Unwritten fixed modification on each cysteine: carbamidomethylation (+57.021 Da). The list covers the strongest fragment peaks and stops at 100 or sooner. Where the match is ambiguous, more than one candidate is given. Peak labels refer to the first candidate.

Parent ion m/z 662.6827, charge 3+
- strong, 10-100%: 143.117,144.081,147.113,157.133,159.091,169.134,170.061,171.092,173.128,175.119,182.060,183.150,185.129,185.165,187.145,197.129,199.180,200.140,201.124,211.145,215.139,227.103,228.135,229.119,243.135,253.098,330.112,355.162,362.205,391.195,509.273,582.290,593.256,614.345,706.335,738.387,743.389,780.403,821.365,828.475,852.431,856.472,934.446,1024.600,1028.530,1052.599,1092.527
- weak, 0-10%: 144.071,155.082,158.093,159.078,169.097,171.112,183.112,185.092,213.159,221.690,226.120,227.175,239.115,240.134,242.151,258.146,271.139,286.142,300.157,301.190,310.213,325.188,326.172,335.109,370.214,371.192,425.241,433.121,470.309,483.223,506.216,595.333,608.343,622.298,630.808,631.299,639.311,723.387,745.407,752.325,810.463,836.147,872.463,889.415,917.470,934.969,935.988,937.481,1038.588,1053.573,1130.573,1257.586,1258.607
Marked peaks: 175.119 y1, 391.195 y3, 506.216 y4, 593.256 y5, 706.335 y6, 821.365 y7, 934.446 y8, 1130.573 y10, 872.463 y16 2+, 243.135 b2, 300.157 b3, 856.472 b8, 1052.599 b10, 158.093 y1-NH3, 144.071 y2-NH3 2+, 630.808 y11-NH3 2+, 215.139 a2, 828.475 a8, 1024.600 a10, 286.142 EGV internal, 310.213 PVI internal, 425.241 PVID internal
Proposed peptide: LEGVRGPFPVIDLSDSER
Estimated confidence: 0.99
Other possibilities: none in contention
Modifications: none
Error: +2.2 ppm
Share of listed intensity explained: 28%
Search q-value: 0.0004
Source protein: Trypsin-like serine protease (NITMOv2_3766, A0A0K2GHP7)
Taxon: Nitrospira moscoviensis
Observed mass: 1985.026 Da
Order not shown by the fragments: L1-E2, V4-F8, P9-V10, S16-E17

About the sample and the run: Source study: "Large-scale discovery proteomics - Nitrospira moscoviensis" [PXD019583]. Species sampled: Nitrospira moscoviensis. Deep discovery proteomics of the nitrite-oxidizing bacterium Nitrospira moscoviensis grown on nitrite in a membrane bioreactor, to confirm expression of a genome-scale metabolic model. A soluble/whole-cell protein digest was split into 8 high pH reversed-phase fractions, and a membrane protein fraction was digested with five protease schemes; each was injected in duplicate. Sample details: strain: M-1; genome: NZ_CP011801.1; material: cells; medium: NOB mineral salts medium with nitrite; setting: membrane bioreactor, steady state; extract: membrane protein fraction (DDM solubilised). Enzyme: trypsin. MS used: Q Exactive.